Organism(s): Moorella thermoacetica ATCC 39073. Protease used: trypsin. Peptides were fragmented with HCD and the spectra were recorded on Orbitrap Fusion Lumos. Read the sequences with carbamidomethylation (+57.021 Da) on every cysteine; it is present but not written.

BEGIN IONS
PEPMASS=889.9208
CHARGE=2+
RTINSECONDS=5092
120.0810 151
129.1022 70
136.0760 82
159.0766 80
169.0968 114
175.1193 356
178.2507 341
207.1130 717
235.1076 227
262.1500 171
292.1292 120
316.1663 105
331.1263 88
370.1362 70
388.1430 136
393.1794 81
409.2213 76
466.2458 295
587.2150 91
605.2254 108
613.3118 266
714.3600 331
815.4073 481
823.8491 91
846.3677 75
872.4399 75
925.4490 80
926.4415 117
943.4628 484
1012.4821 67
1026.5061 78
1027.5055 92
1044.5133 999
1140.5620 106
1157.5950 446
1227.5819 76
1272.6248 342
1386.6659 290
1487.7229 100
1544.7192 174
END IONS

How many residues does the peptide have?
A total of 16 residues.

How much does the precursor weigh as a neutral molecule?
Subtract 1.00728 from the m/z and multiply the result by 2: 1777.827 Da.

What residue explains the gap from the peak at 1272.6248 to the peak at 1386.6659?
They sit 114.0411 apart, and that matches asparagine (N) (residue mass 114.0429).

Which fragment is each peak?
y1 +R 175.1193, y2 +S 262.1500, y3 +F 409.2213, y4 +G 466.2458, y5 +F 613.3118, y6 +T 714.3600, y7 +T 815.4073, y8 +Q 943.4628, y9 +T 1044.5133, y10 +L 1157.5950, y11 +D 1272.6248, y12 +N 1386.6659, y13 +T 1487.7229, y14 +G 1544.7192, b2 +SF 235.1076, b3 +G 292.1292, b4 +T 393.1794, y8-H2O 925.4490, y8-NH3 926.4415, y9-H2O 1026.5061, y10-NH3 1140.5620, b6-NH3 605.2254, a2 207.1130, internal-GT 159.0766, internal-TND 331.1263, immonium F 120.0810, y9-H2O iso1 1027.5055

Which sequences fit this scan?
SFGTNDLTQTTFGFSR [99%]

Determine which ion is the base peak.
The peak at m/z 1044.5133 is assigned to y9, which represents the last 9 residues (TQTTFGFSR), charge 1+.

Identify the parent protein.
Pyruvate, phosphate dikinase (Moth_0607, Q2RKV2), residues 770 to 785 (shared; other genes: 1).

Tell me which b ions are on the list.
b2, b3 and b4.

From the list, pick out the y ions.
y1, y2, y3, y4, y5, y6, y7, y8, y9, y10, y11, y12, y13 and y14.